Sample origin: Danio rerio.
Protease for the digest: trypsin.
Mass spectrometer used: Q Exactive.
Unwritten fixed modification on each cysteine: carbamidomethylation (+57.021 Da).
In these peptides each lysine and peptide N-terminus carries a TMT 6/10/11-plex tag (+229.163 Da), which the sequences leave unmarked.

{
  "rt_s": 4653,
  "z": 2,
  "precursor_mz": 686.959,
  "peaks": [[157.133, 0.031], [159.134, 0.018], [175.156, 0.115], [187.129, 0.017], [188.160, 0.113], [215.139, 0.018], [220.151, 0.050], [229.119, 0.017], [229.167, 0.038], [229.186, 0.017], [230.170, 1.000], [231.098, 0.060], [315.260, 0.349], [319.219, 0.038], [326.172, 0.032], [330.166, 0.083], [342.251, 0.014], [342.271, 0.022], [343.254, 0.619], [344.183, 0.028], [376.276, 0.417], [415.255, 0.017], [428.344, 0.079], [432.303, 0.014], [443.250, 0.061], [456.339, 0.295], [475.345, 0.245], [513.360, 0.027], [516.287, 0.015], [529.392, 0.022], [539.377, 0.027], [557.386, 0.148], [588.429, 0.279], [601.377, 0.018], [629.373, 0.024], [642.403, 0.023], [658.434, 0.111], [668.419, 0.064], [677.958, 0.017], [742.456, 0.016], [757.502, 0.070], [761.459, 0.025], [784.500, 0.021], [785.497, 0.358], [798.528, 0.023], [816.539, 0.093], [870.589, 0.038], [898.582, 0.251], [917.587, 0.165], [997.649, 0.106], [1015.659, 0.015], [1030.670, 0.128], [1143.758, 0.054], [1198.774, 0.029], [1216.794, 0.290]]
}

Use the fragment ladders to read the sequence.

Precursor record: m/z 686.959 | charge 2+ | neutral mass 1371.903 Da.

Starting from water plus a proton (19.018), the y series reads from the C-terminus:
y1 376.276: +357.258 = K(+229.16)
y2 475.345: +99.069 = V
y3 588.429: +113.084 = L/I
y5 816.539: +228.110 = a gap that may be D + L/I, or E + V, or M + P (this step gives no order)
y6 917.587: +101.048 = T
y7 1030.670: +113.083 = L/I
Between the last y ion and the whole peptide (MH+): 342.24 = L/I with the terminal +229.16

b ions, from the N-terminus, starting at a proton (1.007):
b1 343.254: +342.247 = L/I with the terminal +229.16
b2 456.339: +113.085 = L/I
b3 557.386: +101.047 = T
b5 785.497: +228.111 = a gap that may be D + L/I, or E + V, or M + P (this step gives no order)
b6 898.582: +113.085 = L/I
b7 997.649: +99.067 = V
Mass difference, last b ion to MH+ minus H2O: 357.25 = K(+229.16)

The steps fix LLT<gap 228.111>LVK, where a mass stands for residues that they leave open. L = Leu or Ile.

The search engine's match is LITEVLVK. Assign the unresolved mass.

The gap of 228.111 is EV, calculated 228.111.
Its calculated mass is 1371.911 Da, and the precursor gives 1371.903.

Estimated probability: 0.99
Peak annotations: 215.14 int IT, 229.12 int EV, 230.17 cleaved tag, 231.10 int TE, 315.26 a1+, 326.17 int ITE-H2O, 330.17 int TEV, 343.25 b1+, 344.18 int ITE, 376.28 y1+, 428.34 a2+, 443.25 int ITEV, 456.34 b2+, 475.35 y2+, 529.39 a3+, 539.38 b3-H2O+, 557.39 b3+, 588.43 y3+, 668.42 b4-H2O+, 677.96 p-H2O++, 757.50 a5+, 785.50 b5+, 798.53 y5-H2O+, 816.54 y5+, 870.59 a6+, 898.58 b6+, 917.59 y6+, 997.65 b7+, 1030.67 y7+